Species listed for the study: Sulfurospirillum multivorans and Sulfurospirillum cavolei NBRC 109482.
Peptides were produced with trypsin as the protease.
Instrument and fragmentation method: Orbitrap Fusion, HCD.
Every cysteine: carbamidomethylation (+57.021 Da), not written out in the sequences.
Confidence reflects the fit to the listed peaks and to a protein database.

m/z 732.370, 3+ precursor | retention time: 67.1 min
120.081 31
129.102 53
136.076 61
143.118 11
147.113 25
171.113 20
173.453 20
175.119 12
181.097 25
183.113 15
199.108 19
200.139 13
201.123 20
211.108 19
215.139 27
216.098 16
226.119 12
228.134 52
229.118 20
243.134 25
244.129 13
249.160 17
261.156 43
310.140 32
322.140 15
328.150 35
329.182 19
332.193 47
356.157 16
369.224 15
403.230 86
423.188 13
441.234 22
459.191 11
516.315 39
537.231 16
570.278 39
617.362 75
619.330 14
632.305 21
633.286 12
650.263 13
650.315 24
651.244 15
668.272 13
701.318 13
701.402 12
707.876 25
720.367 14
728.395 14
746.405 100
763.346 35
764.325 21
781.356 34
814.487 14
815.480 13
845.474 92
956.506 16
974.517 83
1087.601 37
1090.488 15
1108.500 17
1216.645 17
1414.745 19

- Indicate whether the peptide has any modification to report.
  No, nothing to report.

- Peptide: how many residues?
  Its length is 20 residues.

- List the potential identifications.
  INTSAYMPTEIEVETIAANK (confidence 99%)

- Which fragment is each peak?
  746.405: y7
845.474: y8
403.230: y4
974.517: y9
617.362: y6
136.076: Imm-Y
129.102: y1-H2O
228.134: b2
332.193: y3
261.156: y2
516.315: y5
570.278: PTEIE internal
1087.601: y10
328.150: PTE internal
763.346: b7-H2O
781.356: b7
310.140: PTE-H2O internal
215.139: TI internal
707.876: y13++
181.097: PT-H2O internal
147.113: y1
243.134: EI internal
650.315: b6
441.234: PTEI internal
764.325: b7-NH3
632.305: b6-H2O
229.118: EV internal
171.113: PT-CO internal
201.123: EV-CO internal
329.182: b3
211.108: b2-NH3
1414.745: y13
199.108: PT internal
1216.645: y11
1108.500: b10
216.098: NT internal
956.506: y9-H2O
1090.488: b10-H2O
322.140: SAY internal
728.395: y7-H2O
200.139: a2
244.129: y2-NH3
423.188: TSAY internal
633.286: b6-NH3
459.191: MPTE internal

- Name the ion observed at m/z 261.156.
  m/z 261.156 corresponds to y2, i.e. the last 2 residues (NK), charge 1+.